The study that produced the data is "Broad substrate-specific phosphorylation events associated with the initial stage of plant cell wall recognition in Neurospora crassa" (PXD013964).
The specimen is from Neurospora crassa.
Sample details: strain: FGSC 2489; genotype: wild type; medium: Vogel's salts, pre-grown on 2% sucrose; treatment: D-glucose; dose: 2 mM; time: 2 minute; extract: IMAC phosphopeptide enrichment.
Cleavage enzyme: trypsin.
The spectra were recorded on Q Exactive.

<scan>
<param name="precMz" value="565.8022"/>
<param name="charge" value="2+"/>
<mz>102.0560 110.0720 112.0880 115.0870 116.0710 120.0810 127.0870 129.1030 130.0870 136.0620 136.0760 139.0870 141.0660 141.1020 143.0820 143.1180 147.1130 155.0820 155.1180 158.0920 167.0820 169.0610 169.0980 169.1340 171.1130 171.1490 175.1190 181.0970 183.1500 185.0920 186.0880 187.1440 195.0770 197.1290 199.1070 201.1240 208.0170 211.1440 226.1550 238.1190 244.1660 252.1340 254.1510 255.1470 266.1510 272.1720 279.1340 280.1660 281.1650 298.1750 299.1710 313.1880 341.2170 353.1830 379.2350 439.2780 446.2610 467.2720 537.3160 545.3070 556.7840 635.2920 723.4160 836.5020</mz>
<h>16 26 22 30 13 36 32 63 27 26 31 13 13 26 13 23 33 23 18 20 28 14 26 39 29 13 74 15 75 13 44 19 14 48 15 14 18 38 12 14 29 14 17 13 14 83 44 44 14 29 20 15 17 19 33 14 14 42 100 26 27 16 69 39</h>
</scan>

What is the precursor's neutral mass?
Computed: 1129.590 Da. Method: (m/z − 1.00728) × 2.

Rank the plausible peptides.
VPLSVPVS[Phospho]PR
Confidence in the match: very strong, 99%
Other candidates: none found

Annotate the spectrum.
112.0880 is immonium R-NH3 | 158.0920 is y1-NH3 | 169.1340 is a2 | 175.1190 is y1 | 197.1290 is b2 | 255.1470 is y2-NH3 | 272.1720 is y2 | 280.1660 is internal-PLS-H2O | 298.1750 is internal-PLS | 379.2350 is b4-H2O | 467.2720 is y9-H3PO4 2+ | 537.3160 is y5-H3PO4 | 635.2920 is y5 | 723.4160 is y7-H3PO4 | 836.5020 is y8-H3PO4

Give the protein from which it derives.
Kinesin (NCU00927, Q7SFC0), residues 1076 to 1085.

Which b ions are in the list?
b2.

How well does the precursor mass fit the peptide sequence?
The expected m/z is 565.8021, making the error +0.2 ppm.